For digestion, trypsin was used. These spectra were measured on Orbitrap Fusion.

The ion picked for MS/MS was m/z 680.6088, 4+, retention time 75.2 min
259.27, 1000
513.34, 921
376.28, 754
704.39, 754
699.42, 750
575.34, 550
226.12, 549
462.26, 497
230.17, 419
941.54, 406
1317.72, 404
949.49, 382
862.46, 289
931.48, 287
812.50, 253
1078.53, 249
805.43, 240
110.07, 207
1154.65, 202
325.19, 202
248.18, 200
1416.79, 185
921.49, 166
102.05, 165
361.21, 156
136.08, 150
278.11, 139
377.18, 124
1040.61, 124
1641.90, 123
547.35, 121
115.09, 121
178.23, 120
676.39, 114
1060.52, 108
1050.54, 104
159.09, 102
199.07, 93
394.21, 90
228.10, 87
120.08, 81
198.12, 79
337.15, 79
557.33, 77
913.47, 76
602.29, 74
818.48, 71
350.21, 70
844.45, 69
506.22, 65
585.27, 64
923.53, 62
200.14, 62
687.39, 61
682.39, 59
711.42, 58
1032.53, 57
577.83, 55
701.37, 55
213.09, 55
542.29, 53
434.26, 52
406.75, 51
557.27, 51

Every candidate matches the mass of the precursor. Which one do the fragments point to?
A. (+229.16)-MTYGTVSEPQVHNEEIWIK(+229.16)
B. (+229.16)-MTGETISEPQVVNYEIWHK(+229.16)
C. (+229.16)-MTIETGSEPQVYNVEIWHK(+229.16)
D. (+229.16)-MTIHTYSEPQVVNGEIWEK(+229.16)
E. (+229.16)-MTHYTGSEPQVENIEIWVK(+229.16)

C = (+229.16)-MTIETGSEPQVYNVEIWHK(+229.16). b and y ions that find a matching peak: 3 for A, 15 for B, 21 for C, 4 for D and 3 for E.

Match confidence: 0.99
Ions assigned:
- y1, 376.28
- y2, 513.34
- y3, 699.42
- y3++, 350.21
- y4, 812.50
- y4++, 406.75
- y5, 941.54
- y6, 1040.61
- y7, 1154.65
- y7++, 577.83
- y8, 1317.72
- y9, 1416.79
- y11, 1641.90
- b1, 361.21
- b2, 462.26
- b3, 575.34
- b4, 704.39
- b5, 805.43
- b6, 862.46
- b7, 949.49
- b8, 1078.53
- y3-NH3, 682.39
- y5-H2O, 923.53
- b3-H2O, 557.33
- b6-H2O, 844.45
- b7-H2O, 931.48
- b8-H2O, 1060.52
- a2, 434.26
- a3, 547.35
- a4, 676.39
- a7, 921.49
- a8, 1050.54
- int. PQ-CO, 198.12
- int. PQ, 226.12
- int. YN, 278.11
- int. PQV, 325.19
- int. VYN, 377.18
- int. YNVE, 506.22
- int. PQVYN, 602.29
- int. PQVYNV, 701.37
- Imm-E, 102.05
- Imm-H, 110.07
- Imm-Y, 136.08
- Imm-W, 159.09
- tag ion, 230.17